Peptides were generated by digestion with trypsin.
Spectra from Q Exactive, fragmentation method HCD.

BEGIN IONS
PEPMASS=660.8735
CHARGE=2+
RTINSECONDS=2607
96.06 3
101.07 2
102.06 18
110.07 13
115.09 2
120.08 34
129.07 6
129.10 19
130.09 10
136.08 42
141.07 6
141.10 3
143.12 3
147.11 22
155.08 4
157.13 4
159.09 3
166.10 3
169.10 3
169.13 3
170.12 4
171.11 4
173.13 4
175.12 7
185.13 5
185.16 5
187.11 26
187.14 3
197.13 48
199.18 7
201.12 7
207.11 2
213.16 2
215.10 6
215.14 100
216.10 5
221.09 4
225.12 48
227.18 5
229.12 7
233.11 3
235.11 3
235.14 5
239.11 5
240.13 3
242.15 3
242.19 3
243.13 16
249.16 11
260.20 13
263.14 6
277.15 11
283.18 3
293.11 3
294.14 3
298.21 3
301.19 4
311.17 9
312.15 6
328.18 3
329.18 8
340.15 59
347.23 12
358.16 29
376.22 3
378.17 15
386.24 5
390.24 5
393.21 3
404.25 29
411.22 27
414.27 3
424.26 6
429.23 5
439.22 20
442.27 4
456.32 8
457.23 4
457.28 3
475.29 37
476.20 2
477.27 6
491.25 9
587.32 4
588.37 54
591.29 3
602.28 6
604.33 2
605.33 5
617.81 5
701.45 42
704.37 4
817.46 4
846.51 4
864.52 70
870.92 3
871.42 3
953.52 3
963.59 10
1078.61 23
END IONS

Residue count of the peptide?
Residue count: 12.

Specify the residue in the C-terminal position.
Residue: lysine (K).

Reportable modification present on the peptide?
No modification to report.

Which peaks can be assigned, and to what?
147.11: y1
260.20: y2
347.23: y3
404.25: y4
475.29: y5
588.37: y6
701.45: y7
864.52: y8
963.59: y9
1078.61: y10
243.13: b2
358.16: b3
457.23: b4
129.10: y1-H2O
130.09: y1-NH3
242.19: y2-H2O
386.24: y4-H2O
457.28: y5-H2O
846.51: y8-H2O
225.12: b2-H2O
340.15: b3-H2O
439.22: b4-H2O
602.28: b5-H2O
102.06: a1
215.14: a2
429.23: a4
101.07: internal AG-CO
129.07: internal AG
157.13: internal LA-CO
173.13: internal SL-CO
185.13: internal LA
187.11: internal DV-CO
199.18: internal IL-CO
201.12: internal SL
215.10: internal DV
216.10: internal AGS
227.18: internal IL
229.12: internal LD
235.14: internal VY-CO
242.15: internal LAG
249.16: internal YI-CO
263.14: internal VY
277.15: internal YI
298.21: internal ILA
328.18: internal LDV
329.18: internal LAGS
376.22: internal VYI
378.17: internal DVY
390.24: internal YIL
491.25: internal LDVY
136.08: immonium Y

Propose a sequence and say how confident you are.
ELDVYILAGSLK
ID confidence: confident

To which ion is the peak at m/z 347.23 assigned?
m/z 347.23 = y3; the last 3 residues (SLK), charge 1+.

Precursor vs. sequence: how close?
The expected m/z is 660.8741, making the error -0.9 ppm.